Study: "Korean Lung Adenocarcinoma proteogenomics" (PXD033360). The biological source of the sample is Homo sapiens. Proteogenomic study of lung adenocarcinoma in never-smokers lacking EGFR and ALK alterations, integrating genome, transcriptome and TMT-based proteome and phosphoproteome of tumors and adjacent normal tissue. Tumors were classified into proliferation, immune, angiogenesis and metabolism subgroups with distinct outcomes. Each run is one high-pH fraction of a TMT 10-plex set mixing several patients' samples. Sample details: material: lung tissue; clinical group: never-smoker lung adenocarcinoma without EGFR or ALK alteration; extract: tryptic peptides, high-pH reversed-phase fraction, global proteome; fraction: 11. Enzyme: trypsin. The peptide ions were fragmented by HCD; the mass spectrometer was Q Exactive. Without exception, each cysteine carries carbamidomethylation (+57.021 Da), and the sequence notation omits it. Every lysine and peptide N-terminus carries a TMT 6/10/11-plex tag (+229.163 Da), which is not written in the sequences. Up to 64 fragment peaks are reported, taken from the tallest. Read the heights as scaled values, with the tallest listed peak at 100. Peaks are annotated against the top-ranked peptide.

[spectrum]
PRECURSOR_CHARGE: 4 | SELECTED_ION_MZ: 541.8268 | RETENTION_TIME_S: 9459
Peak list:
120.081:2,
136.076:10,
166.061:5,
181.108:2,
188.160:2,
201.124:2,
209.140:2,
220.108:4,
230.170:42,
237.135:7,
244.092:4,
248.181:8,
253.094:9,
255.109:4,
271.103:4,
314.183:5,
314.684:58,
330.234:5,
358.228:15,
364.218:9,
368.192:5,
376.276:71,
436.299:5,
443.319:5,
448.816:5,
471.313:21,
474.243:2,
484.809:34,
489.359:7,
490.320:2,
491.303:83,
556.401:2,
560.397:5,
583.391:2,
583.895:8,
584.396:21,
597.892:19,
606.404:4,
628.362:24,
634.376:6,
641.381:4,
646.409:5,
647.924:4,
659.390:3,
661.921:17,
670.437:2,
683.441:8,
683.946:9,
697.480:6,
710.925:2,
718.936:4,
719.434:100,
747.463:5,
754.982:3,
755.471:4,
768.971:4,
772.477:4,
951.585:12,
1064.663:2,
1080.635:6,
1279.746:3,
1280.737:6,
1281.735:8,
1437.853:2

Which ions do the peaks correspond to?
{"internal-VH-CO": 209.140, "cleaved tag": 230.170, "internal-VH": 237.135, "internal-QD": 244.092, "internal-HD": 253.094, "y3++": 314.684, "a1+": 330.234, "b1+": 358.228, "y4++": 364.218, "y1+": 376.276, "a2+": 443.319, "b2+": 471.313, "b6++": 484.809, "y2+": 491.303, "a3+": 556.401, "b3+": 584.396, "b8++": 597.892, "y3+": 628.362, "b9++": 661.921, "b4+": 697.480, "b10-NH3++": 710.925, "b10++": 719.434, "b11++": 768.971, "b6-NH3+": 951.585, "b7-NH3+": 1064.663, "b10+": 1437.853}

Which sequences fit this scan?
QLIIRDILQDVHDK
How sure: 0.99
Next best: none close

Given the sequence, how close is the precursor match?
Calculated m/z: 541.8268; error: 0.0 ppm.

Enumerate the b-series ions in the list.
b1, b2, b3, b4, b6, b8, b9, b10 and b11.

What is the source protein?
Nuclear pore complex protein Nup205 (NUP205, Q92621), residues 1308 to 1321.

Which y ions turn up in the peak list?
y1, y2, y3 and y4.